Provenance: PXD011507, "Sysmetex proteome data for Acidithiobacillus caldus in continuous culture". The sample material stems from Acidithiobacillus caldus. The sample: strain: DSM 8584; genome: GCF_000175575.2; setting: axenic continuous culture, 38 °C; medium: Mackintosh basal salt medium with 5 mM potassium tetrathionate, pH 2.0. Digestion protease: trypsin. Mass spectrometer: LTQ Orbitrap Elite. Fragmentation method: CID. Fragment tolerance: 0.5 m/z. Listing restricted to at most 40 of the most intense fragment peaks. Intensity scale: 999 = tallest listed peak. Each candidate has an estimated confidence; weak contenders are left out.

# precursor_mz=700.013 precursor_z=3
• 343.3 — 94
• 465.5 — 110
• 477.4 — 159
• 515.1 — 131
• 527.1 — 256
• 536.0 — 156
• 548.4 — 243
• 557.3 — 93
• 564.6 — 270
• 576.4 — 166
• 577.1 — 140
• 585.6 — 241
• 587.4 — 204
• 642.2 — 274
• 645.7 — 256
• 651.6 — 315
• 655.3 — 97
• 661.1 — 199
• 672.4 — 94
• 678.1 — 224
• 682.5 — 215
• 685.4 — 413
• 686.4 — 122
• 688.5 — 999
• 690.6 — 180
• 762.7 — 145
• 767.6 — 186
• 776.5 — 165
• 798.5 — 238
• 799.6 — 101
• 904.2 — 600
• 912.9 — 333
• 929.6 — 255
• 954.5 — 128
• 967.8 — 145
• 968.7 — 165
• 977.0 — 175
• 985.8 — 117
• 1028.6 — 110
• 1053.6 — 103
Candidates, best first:
#1 QGTMRPGQDVVMIHGSEQK 99%
PTMs: none
Molecular formula: C86H144N28O29S2
Calculated mass: 2097.0095 Da
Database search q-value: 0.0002
Protein match: Large ribosomal subunit assembly factor BipA (bipA, A0A1E7YPX7)
Protein positions: 228-246
Order not fixed by the main ion series: G2-D9, G15-E17, Q18-K19
Marked peaks: y(6)++ = 343.3, y(8)++ = 465.5, y(9)++ = 515.1, b(10)++ = 536.0, y(5)+ = 548.4, b(5)-NH3+ = 557.3, y(10)++ = 564.6, b(11)-H2O++ = 576.4, b(11)++ = 585.6, y(6)+ = 685.4, y(6)+ M+1 = 686.4, y(7)+ = 798.5, y(7)+ M+1 = 799.6, b(17)++ = 912.9, y(8)+ = 929.6, y(18)++ = 985.8, y(9)+ = 1028.6